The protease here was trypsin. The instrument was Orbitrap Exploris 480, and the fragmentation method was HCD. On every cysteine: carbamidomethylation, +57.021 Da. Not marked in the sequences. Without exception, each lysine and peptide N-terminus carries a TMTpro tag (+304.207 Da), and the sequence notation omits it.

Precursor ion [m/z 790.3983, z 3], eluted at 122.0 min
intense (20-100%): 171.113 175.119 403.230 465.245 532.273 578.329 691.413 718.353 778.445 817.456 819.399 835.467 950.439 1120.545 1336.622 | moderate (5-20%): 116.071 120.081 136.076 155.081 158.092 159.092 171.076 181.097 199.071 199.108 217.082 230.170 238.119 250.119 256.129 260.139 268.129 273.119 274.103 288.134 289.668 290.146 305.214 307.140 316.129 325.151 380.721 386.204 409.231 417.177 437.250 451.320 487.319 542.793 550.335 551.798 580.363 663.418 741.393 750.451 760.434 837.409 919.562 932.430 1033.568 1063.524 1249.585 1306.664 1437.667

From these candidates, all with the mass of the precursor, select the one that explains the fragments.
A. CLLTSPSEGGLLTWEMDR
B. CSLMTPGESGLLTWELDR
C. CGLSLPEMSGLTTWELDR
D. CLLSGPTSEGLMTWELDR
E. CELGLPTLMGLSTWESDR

CLLSGPTSEGLMTWELDR, candidate D.

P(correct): 99%
Assigned peaks: {"578.329": "b2", "691.413": "b3", "465.245": "b1", "175.119": "y1", "835.467": "b5", "778.445": "b4", "1120.545": "y9", "950.439": "y7", "819.399": "y6", "718.353": "y5", "171.113": "internal-GL", "817.456": "b5-H2O", "403.230": "y3", "532.273": "y4", "1336.622": "y11", "550.335": "a2", "159.092": "imm. W", "1249.585": "y10", "181.097": "internal-PT-H2O", "663.418": "a3", "760.434": "b4-H2O", "274.103": "internal-SEG", "155.081": "internal-GP", "238.119": "internal-GPT-H2O", "1063.524": "y8", "199.108": "internal-PT", "290.146": "y2", "305.214": "cleaved tag", "158.092": "y1-NH3", "273.119": "y2-NH3", "256.129": "internal-GPT", "288.134": "internal-TW", "437.250": "a1", "217.082": "internal-SE", "1033.568": "b7", "1437.667": "y12", "1306.664": "b10", "316.129": "internal-WE", "750.451": "a4", "199.071": "internal-SE-H2O", "260.139": "internal-TW-CO", "932.430": "y7-H2O", "417.177": "internal-TWE", "386.204": "y3-NH3"}